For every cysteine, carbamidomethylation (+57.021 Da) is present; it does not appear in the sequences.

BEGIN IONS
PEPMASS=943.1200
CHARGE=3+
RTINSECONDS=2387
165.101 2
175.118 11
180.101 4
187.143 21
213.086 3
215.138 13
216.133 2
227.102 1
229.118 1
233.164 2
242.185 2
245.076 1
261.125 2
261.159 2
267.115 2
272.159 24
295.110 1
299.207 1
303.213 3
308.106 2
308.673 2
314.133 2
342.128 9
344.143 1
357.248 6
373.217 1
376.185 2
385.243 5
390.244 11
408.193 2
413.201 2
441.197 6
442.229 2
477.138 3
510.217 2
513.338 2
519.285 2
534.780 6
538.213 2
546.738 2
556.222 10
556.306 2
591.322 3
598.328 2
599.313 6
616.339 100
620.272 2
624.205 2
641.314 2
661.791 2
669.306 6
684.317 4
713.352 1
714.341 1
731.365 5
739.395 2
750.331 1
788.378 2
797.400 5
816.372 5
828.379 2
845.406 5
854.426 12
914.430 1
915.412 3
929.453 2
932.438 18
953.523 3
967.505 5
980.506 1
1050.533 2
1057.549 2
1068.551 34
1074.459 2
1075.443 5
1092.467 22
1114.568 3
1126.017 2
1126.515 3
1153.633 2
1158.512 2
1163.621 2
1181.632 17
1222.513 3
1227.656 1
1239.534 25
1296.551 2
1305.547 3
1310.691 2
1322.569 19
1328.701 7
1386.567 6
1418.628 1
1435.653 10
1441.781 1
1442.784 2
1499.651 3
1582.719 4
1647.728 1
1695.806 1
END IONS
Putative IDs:
1) TLGLKPDEVDLFLM[+15.9949]FCSNDPESKR: 99%
Molecular formula: C123H195N31O41S2; Calculated mass: 2826.3568 Da; Precursor error: -6.6 ppm; Backbone bonds with an ion: 19 of 23; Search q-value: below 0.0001; From protein: CarboxypepD_reg-like domain-containing protein (Fjoh_1771, A5FJ21); Protein positions: 198-221; Taxon: Flavobacterium johnsoniae; Precursor neutral mass: 2826.338 Da
Ions assigned:
616.339,y5+
1068.551,b10+
1239.534,y10+
272.159,b3+
1092.467,y9+
187.143,a2+
1322.569,y11-CH4SO+
932.438,y8+
1181.632,b11+
215.138,b2+
175.118,y1+
390.244,y3+
556.222,int PDEVD
1435.653,y12-CH4SO+
342.128,int PDE
1328.701,b12+
599.313,y5-NH3+
441.197,int PDEV
534.780,b10++
1386.567,y11+
357.248,a4+
669.306,int PDEVDL
845.406,y7+
1075.443,y9-NH3+
385.243,b4+
731.365,y6+
1582.719,y13-CH4SO+
213.086,int PD
1222.513,y10-NH3+
1499.651,y12+
303.213,y2+
953.523,b9+
591.322,b11++
915.412,y8-NH3+
477.138,int CSND
598.328,y5-H2O+
267.115,int M[+15.9949]F-CO
261.159,int LF
513.338,b5+
233.164,int LF-CO
1163.621,b11-H2O+
442.229,int PESK
261.125,int LM[+15.9949]
376.185,int DLF
308.673,y5++
828.379,y7-NH3+
408.193,int FLM[+15.9949]
620.272,y10++
308.106,int FC
1153.633,a11+
242.185,int LK
1050.533,b10-H2O+
1310.691,b12-H2O+
546.738,y9++
314.133,int PES
216.133,int SK
1442.784,b13+ iso1
519.285,y4+
1074.459,y9-H2O+
295.110,int M[+15.9949]F
299.207,int GLK
229.118,int EV
914.430,y8-H2O+
373.217,y3-NH3+
1695.806,y14-CH4SO+
1441.781,b13+
750.331,y12++
344.143,int DEV
714.341,y6-NH3+
227.102,int PE
713.352,y6-H2O+
245.076,int DE

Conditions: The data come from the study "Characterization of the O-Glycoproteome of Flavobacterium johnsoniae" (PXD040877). Material from Flavobacterium johnsoniae UW101 was analysed. Sample details: strain: UW101; material: soluble fraction; extract: SDS-PAGE gel bands, trypsin digest. Cleaved with trypsin. Data acquired on Orbitrap Fusion Lumos.